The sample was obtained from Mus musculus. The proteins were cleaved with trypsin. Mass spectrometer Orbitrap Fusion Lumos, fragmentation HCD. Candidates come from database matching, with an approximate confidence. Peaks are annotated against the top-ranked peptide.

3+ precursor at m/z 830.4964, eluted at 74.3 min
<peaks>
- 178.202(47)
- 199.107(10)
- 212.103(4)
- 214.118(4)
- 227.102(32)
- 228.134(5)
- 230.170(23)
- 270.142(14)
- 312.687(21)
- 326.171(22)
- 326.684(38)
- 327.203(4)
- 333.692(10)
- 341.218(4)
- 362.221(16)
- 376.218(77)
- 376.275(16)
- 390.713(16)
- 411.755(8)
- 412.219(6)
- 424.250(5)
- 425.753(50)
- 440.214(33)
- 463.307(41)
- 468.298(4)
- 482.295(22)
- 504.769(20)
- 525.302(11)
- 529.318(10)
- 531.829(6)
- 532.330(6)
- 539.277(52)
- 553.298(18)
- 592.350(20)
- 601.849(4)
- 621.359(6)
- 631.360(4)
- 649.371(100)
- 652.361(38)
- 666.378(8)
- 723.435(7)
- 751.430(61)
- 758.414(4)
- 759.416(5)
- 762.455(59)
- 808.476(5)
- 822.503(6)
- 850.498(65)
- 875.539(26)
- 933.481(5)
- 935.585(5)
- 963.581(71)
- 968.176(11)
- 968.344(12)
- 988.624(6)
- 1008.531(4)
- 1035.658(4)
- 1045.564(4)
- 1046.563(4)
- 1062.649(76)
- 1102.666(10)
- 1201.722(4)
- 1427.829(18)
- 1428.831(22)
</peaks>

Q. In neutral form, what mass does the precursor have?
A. The calculation (m/z − 1.00728) × 3 returns 2488.467 Da.

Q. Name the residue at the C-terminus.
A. The residue is lysine (K).

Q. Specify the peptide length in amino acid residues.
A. 19 amino acid residues.

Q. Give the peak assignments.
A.
376.275  y1 +K[+229.1629]
463.307  y2 +S
592.350  y3 +E
649.371  y4 +G
762.455  y5 +L
875.539  y6 +L
988.624  y7 +L
1102.666  y8 +N
1427.829  y11 +PEV
424.250  b2 +[+229.1629]-GH
539.277  b3 +D
270.142  b3^2+
652.361  b4 +I
326.684  b4^2+
751.430  b5 +V
376.218  b5^2+
850.498  b6 +V
425.753  b6^2+
963.581  b7 +L
482.295  b7^2+
1062.649  b8 +V
531.829  b8^2+
631.360  y4-18
723.435  a5
822.503  a6
935.585  a7
199.107  internal PE-28
214.118  internal VN
227.102  internal PE
228.134  internal NL
326.171  internal VPE
327.203  internal VNL
341.218  internal NLL
440.214  internal PEVN
553.298  internal PEVNL
666.378  internal PEVNLL
230.170  intact tag
532.330  b8^2+ M+1
1428.831  y11 M+1

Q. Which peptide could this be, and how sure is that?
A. [+229.1629]-GHDIVVLVPEVNLLLGESK[+229.1629] (confident, 99%)

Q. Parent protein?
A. UDP-glucuronosyltransferase (Ugt1a6b, K9J7B2), residues 53 to 71.